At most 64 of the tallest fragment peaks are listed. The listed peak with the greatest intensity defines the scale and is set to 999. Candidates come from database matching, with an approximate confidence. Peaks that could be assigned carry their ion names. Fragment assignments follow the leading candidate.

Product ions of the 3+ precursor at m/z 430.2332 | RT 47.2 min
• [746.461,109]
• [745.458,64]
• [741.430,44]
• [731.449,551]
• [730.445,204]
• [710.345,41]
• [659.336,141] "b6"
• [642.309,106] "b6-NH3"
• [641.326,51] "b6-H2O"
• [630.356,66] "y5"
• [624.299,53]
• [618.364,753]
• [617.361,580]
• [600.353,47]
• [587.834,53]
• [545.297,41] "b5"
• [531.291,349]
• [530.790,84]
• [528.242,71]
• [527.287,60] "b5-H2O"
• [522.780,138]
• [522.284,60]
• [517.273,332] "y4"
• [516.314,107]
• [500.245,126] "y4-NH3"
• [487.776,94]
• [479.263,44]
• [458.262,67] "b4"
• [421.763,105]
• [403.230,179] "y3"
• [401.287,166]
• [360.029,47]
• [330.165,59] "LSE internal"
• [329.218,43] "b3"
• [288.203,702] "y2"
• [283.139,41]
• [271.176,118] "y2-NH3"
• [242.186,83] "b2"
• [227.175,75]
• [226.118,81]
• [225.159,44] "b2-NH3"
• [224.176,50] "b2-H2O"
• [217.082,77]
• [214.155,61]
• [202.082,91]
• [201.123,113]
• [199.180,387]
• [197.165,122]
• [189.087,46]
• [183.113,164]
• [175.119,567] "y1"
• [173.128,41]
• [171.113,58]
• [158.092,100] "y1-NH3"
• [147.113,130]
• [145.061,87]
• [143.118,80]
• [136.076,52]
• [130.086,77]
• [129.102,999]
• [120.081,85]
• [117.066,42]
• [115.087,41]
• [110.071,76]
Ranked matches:
1. KLSESNLNDLR | confident
Calculated mass: 1287.6783 Da
Precursor mass error: -0.4 ppm
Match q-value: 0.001
From protein: Prominin-1 (E9LZ03)
Location: 192-202
Observed mass: 1287.678 Da
Likely interfering peptide: IISGGNKTDILR/3 at m/z 429.59, with 227.175 b2; 401.287 y3; 516.314 y4; 617.361 y5; 745.458 y6

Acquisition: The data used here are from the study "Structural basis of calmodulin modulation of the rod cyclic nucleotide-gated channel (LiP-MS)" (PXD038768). Sample from Bos taurus. Experimental condition: material: rod outer segment membranes. Peptides were produced with trypsin as the protease. Note that the data were acquired on Orbitrap Exploris 480 with HCD fragmentation.